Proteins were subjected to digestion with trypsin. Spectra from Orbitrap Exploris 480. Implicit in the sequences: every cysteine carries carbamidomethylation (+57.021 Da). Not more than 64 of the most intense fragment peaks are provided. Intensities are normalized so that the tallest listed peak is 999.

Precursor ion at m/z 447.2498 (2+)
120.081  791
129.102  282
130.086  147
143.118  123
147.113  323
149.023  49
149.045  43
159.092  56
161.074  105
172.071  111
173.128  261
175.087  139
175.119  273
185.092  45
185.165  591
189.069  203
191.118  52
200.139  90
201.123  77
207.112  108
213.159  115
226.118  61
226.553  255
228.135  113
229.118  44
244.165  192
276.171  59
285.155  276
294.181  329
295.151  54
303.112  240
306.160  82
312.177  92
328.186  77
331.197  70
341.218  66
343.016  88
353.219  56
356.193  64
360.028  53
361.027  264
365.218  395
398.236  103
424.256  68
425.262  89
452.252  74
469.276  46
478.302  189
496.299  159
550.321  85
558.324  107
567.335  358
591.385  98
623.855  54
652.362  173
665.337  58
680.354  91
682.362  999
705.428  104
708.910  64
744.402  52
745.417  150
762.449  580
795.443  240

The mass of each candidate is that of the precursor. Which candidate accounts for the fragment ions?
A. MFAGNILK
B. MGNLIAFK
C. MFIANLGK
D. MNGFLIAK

B, sequence MGNLIAFK. The b and y ions that match come to 3 for A, 10 for B, 2 for C and 4 for D.

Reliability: 99%
Fragment ions: 120.081 immonium F, 129.102 y1-H2O, 130.086 y1-NH3, 147.113 y1, 161.074 a2, 189.069 b2, 276.171 y2-H2O, 285.155 internal GNL, 294.181 y2, 303.112 b3, 341.218 internal NLI, 353.219 y6++, 365.218 y3, 478.302 y4, 591.385 y5, 705.428 y6, 745.417 y7-NH3, 762.449 y7